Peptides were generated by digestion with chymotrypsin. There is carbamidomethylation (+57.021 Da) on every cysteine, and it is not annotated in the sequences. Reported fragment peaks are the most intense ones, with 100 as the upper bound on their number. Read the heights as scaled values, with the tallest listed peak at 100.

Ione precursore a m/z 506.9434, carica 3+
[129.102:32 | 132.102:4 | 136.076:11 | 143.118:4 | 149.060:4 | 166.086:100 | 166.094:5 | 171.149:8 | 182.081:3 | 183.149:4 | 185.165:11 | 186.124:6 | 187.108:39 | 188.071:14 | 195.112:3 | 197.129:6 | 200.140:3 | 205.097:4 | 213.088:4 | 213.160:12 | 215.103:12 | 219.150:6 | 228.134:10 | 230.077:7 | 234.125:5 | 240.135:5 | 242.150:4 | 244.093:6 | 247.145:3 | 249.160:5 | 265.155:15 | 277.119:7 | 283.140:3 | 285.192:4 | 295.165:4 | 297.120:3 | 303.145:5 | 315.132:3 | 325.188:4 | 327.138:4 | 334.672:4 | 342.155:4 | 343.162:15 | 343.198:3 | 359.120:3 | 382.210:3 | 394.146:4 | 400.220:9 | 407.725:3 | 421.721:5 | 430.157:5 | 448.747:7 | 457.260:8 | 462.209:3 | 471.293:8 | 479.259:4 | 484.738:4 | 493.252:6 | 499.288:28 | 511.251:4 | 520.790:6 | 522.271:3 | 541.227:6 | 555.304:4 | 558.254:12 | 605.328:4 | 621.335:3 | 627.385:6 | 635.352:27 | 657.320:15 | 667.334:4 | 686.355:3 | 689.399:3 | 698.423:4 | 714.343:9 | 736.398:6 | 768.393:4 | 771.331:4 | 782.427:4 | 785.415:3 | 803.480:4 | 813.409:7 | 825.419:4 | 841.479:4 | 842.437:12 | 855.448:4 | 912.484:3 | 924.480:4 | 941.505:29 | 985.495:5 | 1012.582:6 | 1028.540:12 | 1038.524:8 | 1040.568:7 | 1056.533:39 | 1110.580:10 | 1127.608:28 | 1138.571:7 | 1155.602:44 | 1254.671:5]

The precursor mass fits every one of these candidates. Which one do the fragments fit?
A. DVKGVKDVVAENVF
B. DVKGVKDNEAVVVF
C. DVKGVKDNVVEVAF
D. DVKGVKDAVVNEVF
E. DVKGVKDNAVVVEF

Option: B; peptide: DVKGVKDNEAVVVF.

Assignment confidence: almost certain, 99%
Fragment assignments: y1 166.086, y2 265.155, b2 215.103, b3 343.198, b4 400.220, b5 499.288, b6 627.385, b9 985.495, b9++ 493.252, b10 1056.533, b11 1155.602, b12 1254.671, y2-H2O 247.145, b3-H2O 325.188, b4-H2O 382.210, b9-NH3++ 484.738, b10-H2O 1038.524, b11-NH3 1138.571, a2 187.108, a5 471.293, a10 1028.540, a11 1127.608, internal-VKG 285.192, internal-NEA-H2O 297.120, internal-NEA 315.132, internal-DNE 359.120, internal-DNEA 430.157